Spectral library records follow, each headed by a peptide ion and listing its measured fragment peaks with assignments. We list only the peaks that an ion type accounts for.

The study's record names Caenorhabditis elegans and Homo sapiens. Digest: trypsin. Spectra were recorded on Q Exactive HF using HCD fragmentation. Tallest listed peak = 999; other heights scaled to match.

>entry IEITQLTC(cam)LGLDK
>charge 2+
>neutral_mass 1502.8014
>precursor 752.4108
# ProductMz	Rel. Int.	ion
129.102	78	y1-H2O
147.113	83	y1
212.103	32	int. TQ-H2O
215.139	681	a2
230.114	170	int. TQ
243.134	999	b2
262.140	118	y2
325.187	72	int. ITQ-H2O
331.144	47	int. C(cam)LG
343.198	115	int. ITQ
344.182	36	y6-H2O^2
356.218	76	b3
375.169	41	int. LTC(cam)
375.224	48	y3
399.224	31	int. LGLD
432.190	31	int. TC(cam)LG
432.246	236	y4
439.256	40	b4-H2O
457.267	48	b4
472.241	29	int. EITQ
515.276	30	y9-H2O^2
705.361	163	y6
806.409	297	y7
919.493	256	y8
1029.543	30	y9-H2O
1030.525	98	y9-NH3
1047.552	102	y9
1148.599	246	y10
1261.678	123	y11
$$$$
Est. probability: 0.99